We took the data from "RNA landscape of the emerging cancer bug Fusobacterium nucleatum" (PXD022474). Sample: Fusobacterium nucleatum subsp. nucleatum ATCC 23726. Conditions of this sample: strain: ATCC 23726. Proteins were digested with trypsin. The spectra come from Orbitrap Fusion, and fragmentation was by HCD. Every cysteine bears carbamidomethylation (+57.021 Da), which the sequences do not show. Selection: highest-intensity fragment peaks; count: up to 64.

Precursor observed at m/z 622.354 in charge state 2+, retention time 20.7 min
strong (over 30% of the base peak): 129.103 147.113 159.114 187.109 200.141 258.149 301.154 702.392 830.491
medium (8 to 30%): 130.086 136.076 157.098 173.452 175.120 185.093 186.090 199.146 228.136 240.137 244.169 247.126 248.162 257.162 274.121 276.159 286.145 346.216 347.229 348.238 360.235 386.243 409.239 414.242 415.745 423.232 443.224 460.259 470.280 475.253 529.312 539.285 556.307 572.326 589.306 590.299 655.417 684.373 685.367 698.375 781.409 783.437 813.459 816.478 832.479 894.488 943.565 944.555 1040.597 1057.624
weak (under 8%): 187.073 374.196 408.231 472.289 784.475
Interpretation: SVNIKIENAQK (0.99)
Modifications: none; Molecular formula: C53H94N16O18; Monoisotopic mass: 1242.6932 Da; Explained intensity: 66%; Bond coverage: 8 of 10; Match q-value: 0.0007; Protein match: Fe(3+) ions import ATP-binding protein FbpC (fbpC, Q8RGC8); Residues: 2-12; Taxon: Fusobacterium nucleatum; Residues whose order the peaks leave open: S1-V2, A9-Q10
Assigned peaks:
y1-H2O 129.103
y1-NH3 130.086
y1 147.113
a2 159.114
int(NA) 186.090
b2 187.109
int(NI-CO) 200.141
int(NI) 228.136
y2-H2O 257.162
y2-NH3 258.149
y5-H2O²⁺ 286.145
b3 301.154
y3 346.216
a4 386.243
b4 414.242
y7²⁺ 415.745
y4-NH3 443.224
y4 460.259
y8²⁺ 472.289
y9²⁺ 529.312
y5 589.306
b6 655.417
y6-H2O 684.373
y6-NH3 685.367
y6 702.392
b7 784.475
y7-NH3 813.459
y7 830.491
y8 943.565
y9-NH3 1040.597
y9 1057.624